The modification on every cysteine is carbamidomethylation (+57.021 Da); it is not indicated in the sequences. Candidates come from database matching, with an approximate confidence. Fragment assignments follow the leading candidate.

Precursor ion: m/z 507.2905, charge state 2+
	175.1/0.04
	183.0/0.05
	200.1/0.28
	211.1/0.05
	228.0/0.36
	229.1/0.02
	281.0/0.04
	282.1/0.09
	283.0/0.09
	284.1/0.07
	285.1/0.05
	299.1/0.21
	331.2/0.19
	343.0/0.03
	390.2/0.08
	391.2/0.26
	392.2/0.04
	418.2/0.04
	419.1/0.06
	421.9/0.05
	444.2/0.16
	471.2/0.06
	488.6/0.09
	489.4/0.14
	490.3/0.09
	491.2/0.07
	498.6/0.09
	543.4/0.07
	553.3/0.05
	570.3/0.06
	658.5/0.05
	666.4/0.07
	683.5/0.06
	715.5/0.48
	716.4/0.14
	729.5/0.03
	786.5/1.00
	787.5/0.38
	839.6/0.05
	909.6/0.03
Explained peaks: {"175.1": "y1", "200.1": "a2", "211.1": "b2-NH3", "228.0": "b2", "281.0": "b3-H2O", "282.1": "b3-NH3", "299.1": "b3", "331.2": "y3", "444.2": "y4", "471.2": "b5", "498.6": "precursor-H2O++", "543.4": "y5", "553.3": "b6-NH3", "570.3": "b6", "658.5": "y6", "666.4": "b7-NH3", "683.5": "b7", "715.5": "y7", "716.4": "y7 iso1", "786.5": "y8", "787.5": "y8 iso1", "839.6": "b9"}
Proposed sequence: NLAGDVIGVR 0.99
Mods: none
Elemental formula: C43H76N14O14
Theoretical neutral mass: 1012.5665 Da
Backbone bonds with an ion: 7 of 9
Neutral mass: 1012.566 Da
Stretches of unproven order: N1-L2, G8-V9

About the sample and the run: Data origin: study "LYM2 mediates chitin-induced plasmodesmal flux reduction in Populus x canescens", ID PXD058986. Taxonomy: Populus tremula x Populus alba. Experimental condition: strain: INRA 717-1B4; material: leaf; extract: chitin bead affinity pull-down, SDS-PAGE gel slice in-gel tryptic digest. The peptides come from proteins digested with trypsin. MS/MS acquired on LTQ Orbitrap Velos. Low-resolution MS/MS; allow 0.5 m/z on fragment masses.